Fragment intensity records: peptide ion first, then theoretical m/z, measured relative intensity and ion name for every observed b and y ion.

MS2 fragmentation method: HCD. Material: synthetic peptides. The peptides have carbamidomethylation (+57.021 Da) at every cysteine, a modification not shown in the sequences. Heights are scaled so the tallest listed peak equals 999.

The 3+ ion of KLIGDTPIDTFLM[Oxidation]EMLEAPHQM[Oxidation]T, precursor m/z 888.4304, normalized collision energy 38
120.066 40 y1
242.186 70 b2
355.270 170 b3
395.159 170 y3
412.292 40 b4
477.269 40 b9++
527.319 170 b5
527.793 200 b10++
532.218 509 y4
601.327 50 b11++
628.366 380 b6
629.271 999 y5
657.869 50 b12++
700.308 370 y6
725.419 30 b7
829.351 190 y7
838.503 180 b8
942.435 170 y8
953.530 220 b9
1054.578 260 b10
1201.646 300 b11
1314.730 80 b12

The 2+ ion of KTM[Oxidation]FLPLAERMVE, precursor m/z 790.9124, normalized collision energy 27
148.060 111 y1
230.150 74 b2
524.254 37 b4
534.270 37 y4
637.338 222 b5
663.313 37 y5
717.386 259 b12++
726.865 37 y12++
734.350 74 y6
847.434 37 y7
944.487 999 y8
1057.571 148 y9
1204.639 148 y10

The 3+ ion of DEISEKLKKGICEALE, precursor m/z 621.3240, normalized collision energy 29
148.060 999 y1
245.077 779 b2
261.145 350 y2
358.161 110 b3
445.193 30 b4
574.235 20 b5
644.868 30 y11++
701.374 30 b12++
702.330 20 b6
709.390 20 y12++
752.906 190 y13++
765.895 90 b13++
801.414 939 b14++
809.448 250 y14++
815.415 60 b7
857.956 639 b15++
919.455 10 y8
943.509 20 b8

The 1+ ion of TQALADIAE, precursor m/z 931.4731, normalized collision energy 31
219.098 100 y2
230.114 519 b2
301.151 999 b3
414.235 280 b4
485.272 160 b5
600.299 460 b6
713.383 100 b7

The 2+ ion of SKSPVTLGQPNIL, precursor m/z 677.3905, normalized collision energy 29
132.102 72 y1
216.134 350 b2
245.186 216 y2
303.166 196 b3
359.229 21 y3
400.219 82 b4
449.753 51 b9++
456.282 999 y4
499.287 227 b5
555.301 278 b11++
584.340 41 y5
600.335 165 b6
611.843 216 b12++
641.362 51 y6
713.419 360 b7
754.446 72 y7
770.441 72 b8
855.493 62 y8
898.499 752 b9
995.552 21 b10
1051.615 51 y10
1109.595 422 b11
1138.647 41 y11
1222.679 41 b12

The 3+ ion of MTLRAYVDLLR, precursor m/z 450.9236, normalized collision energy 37
175.119 829 y1
233.095 60 b2
288.203 190 y2
401.287 999 y3
425.245 50 y7++
502.281 140 b4
503.296 100 y8++
516.314 679 y4
559.838 519 y9++
573.318 130 b5
610.362 929 y10++
615.382 270 y5
736.381 180 b6
778.446 210 y6
849.483 380 y7
950.476 40 b8

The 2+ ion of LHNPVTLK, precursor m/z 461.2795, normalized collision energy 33
147.113 470 y1
251.150 999 b2
260.197 180 y2
331.685 20 b6++
361.245 300 y3
365.193 320 b3
404.737 589 y7++
460.313 50 y4
462.246 20 b4
557.366 490 y5
561.314 50 b5
662.362 70 b6
671.409 519 y6
775.446 10 b7
808.468 70 y7

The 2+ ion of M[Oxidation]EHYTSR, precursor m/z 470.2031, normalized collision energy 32
175.119 300 y1
262.151 90 y2
332.164 999 y5++
363.199 350 y3
396.685 100 y6++
414.144 110 b3
526.262 879 y4
663.321 589 y5
792.363 110 y6

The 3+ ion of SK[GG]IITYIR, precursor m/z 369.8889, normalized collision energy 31
175.119 260 y1
288.203 210 y2
330.177 240 b2
443.261 420 b3
451.266 360 y3
552.314 999 y4
556.345 30 b4
665.398 220 y5
778.482 40 y6

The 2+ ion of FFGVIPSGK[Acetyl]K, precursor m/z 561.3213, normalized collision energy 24
147.113 10 y1
295.144 350 b2
336.208 10 y6++
352.166 240 b3
374.240 20 y3
451.234 310 b4
461.272 20 y4
487.787 60 y9++
558.325 999 y5
564.318 180 b5
671.409 569 y6
770.477 70 y7
827.499 999 y8
974.567 70 y9